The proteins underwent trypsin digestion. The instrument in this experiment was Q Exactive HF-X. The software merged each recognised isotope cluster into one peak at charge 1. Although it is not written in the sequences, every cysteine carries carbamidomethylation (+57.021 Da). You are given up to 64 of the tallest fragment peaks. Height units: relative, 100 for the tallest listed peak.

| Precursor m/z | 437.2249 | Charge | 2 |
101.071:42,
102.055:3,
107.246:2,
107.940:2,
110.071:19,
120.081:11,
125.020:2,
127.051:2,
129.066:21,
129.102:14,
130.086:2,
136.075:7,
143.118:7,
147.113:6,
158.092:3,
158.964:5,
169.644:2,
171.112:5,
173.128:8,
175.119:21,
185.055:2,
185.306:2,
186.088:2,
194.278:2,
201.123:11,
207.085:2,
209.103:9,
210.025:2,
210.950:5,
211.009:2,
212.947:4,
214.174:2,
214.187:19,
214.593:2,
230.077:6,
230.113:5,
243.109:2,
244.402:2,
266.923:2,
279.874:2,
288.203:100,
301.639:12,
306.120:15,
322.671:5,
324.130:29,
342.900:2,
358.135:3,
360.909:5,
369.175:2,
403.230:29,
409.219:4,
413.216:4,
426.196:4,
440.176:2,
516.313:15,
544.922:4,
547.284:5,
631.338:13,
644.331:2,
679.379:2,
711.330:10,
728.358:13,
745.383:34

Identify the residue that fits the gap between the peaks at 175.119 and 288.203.
A gap of 113.084 fits leucine or isoleucine (L/I), residue mass 113.084.

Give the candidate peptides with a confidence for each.
GANDLDIR (prob. 0.99)

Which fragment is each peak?
288.203 = y(2), 101.071 = a(2), 745.383 = y(6), 403.230 = y(3), 175.119 = y(1), 129.066 = b(2), 516.313 = y(4), 728.358 = y(6)-NH3, 631.338 = y(5), 230.077 = int(ND), 358.135 = b(4), 158.092 = y(1)-NH3, 186.088 = int(AN), 243.109 = b(3)

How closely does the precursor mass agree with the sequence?
Theoretical m/z 437.2249; mass error +0.1 ppm.

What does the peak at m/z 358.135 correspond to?
m/z 358.135 is b(4): the first 4 residues (GAND), charge 1+.

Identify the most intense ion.
m/z 288.203 = y(2); the last 2 residues (IR), charge 1+.

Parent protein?
Collagen alpha-2(V) chain (XELAEV_18047404mg, A0A974H1V9), residues 1513 to 1520 (other genes whose proteins hold it: 1).